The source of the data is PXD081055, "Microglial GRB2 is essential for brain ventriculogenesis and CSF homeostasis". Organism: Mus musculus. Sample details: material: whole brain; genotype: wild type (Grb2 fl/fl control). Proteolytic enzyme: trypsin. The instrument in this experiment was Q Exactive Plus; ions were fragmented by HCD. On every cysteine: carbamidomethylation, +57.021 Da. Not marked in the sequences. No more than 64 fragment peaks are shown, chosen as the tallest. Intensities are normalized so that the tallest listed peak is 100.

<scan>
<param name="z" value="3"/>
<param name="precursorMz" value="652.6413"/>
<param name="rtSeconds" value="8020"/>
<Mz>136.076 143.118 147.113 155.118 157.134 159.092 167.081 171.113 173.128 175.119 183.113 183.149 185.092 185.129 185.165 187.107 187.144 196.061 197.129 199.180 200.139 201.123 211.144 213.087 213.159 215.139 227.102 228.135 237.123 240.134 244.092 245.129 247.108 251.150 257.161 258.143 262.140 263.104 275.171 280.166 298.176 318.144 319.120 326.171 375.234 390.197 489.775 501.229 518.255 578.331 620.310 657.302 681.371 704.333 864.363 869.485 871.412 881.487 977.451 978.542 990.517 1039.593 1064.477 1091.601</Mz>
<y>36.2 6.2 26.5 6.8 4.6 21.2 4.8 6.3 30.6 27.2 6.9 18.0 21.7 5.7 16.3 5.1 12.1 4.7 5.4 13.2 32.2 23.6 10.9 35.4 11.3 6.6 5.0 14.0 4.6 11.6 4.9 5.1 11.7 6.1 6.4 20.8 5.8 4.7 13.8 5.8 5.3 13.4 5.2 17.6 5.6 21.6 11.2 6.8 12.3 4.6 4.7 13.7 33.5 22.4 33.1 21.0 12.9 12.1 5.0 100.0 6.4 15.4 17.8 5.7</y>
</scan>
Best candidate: NLGQGGFFASLCWQDQK
P(correct): 99%
Modified residues: only the fixed ones; Formula: C87H126N24O26S; Matched intensity: 29%; Observed mass: 1954.902 Da; Order not fixed by the main ion series: N1-L2, G3-A9
Marked peaks:
147.113: y_1
275.171: y_2
390.197: y_3
518.255: y_4
704.333: y_5
864.363: y_6
977.451: y_7
1064.477: y_8
228.135: b_2
258.143: y_2-NH3
501.229: y_4-NH3
657.302: b_7-NH3
200.139: a_2
257.161: a_3
159.092: imm. W